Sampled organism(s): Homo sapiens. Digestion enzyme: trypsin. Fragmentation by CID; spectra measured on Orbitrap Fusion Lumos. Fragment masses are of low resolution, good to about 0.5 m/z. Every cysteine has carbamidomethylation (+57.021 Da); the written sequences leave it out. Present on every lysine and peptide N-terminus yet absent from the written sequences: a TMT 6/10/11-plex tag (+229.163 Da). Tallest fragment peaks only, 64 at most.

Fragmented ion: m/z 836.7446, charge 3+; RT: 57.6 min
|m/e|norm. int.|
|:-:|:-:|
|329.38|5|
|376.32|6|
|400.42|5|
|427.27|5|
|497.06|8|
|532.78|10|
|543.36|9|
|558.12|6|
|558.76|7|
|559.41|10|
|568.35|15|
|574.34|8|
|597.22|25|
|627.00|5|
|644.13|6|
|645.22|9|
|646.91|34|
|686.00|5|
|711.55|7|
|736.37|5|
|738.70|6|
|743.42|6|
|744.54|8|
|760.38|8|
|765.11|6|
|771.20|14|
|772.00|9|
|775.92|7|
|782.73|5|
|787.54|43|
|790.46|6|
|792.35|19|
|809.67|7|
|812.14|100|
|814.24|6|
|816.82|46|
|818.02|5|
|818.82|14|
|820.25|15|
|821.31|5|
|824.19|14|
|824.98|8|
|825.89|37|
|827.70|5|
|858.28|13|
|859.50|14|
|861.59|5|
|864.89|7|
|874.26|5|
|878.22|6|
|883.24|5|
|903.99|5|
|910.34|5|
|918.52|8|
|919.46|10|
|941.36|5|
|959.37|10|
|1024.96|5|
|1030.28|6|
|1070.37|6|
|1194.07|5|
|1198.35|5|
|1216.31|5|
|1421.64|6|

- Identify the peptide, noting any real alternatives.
  VAPAPAAADAEVEQTDAES(+79.97)K 0.99

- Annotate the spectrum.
  b15-H2O(2+)	816.82
b15(2+)	825.89
b12(2+)	646.91
b11(2+)	597.22
b4	568.35
y5	858.28
y6	959.37
b17(2+)	919.46
b10(2+)	532.78
y2	543.36
y4-H3PO4	645.22
y3-H3PO4	574.34
y5-H3PO4	760.38
b13(2+)	711.55
y7-NH3	1070.37
y1	376.32
y4	743.42
b13	1421.64
b6	736.37
b2	400.42
b1	329.38
y6-H2O	941.36

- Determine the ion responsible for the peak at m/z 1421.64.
  It is b13 at m/z 1421.64: the first 13 residues (VAPAPAAADAEVE), charge 1+.

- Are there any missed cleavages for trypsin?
  None present.

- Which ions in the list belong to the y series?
  y1, y2, y4, y5 and y6.

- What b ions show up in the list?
  b1, b2, b4, b6, b10, b11, b12, b13, b15 and b17.